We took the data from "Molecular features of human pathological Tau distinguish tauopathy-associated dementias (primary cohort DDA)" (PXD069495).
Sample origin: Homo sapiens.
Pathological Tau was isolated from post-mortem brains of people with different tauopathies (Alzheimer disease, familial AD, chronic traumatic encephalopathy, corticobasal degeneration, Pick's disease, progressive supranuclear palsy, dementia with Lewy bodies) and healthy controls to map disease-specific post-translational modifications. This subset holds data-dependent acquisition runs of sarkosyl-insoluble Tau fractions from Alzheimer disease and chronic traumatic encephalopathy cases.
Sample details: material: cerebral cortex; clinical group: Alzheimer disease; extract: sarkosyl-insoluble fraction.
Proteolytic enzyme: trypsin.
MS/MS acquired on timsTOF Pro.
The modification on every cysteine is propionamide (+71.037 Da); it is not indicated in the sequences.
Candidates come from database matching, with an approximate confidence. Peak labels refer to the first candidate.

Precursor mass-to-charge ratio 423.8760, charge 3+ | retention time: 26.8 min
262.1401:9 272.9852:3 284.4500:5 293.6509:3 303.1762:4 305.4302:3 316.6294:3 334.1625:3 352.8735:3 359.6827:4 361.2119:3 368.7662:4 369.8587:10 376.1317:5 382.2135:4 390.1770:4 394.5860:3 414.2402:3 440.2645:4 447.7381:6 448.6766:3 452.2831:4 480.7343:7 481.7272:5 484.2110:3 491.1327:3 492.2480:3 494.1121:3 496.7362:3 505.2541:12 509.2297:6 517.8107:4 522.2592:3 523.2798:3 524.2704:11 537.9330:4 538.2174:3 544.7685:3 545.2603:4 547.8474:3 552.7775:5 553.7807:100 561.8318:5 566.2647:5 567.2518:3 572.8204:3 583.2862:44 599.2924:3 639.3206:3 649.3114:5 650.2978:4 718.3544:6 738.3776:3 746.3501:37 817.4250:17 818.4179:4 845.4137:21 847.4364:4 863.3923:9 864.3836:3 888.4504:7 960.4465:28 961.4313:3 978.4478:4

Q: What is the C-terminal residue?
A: The residue is lysine (K).

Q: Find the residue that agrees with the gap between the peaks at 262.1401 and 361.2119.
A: Peak-to-peak difference 99.0718; matches valine (V), residue mass 99.0684.

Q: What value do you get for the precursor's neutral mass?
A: 1268.606 Da, calculated as (m/z − 1.00728) × 3.

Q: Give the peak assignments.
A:
y9(2+): 553.7807
int. PDRVD: 583.2862
b6: 746.3501
y8(2+): 505.2541
y4: 524.2704
y2: 262.1401
a6: 718.3544
y7(2+): 447.7381
y9-NH3(2+): 545.2603
y3: 361.2119
y9-H2O(2+): 544.7685
y8-NH3(2+): 496.7362
y6: 738.3776

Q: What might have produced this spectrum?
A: YPDRVDYVDK, probability 0.99

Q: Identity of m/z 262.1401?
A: The ion y2 gives the peak at m/z 262.1401; it corresponds to the last 2 residues (DK), charge 1+.

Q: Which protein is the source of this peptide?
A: Vacuolar protein sorting-associated protein 35 (VPS35, Q96QK1), residues 362 to 371.

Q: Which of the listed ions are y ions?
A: y2, y3, y4, y6, y7, y8 and y9.

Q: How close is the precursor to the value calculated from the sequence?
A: Expected m/z 423.8752; deviation +1.9 ppm.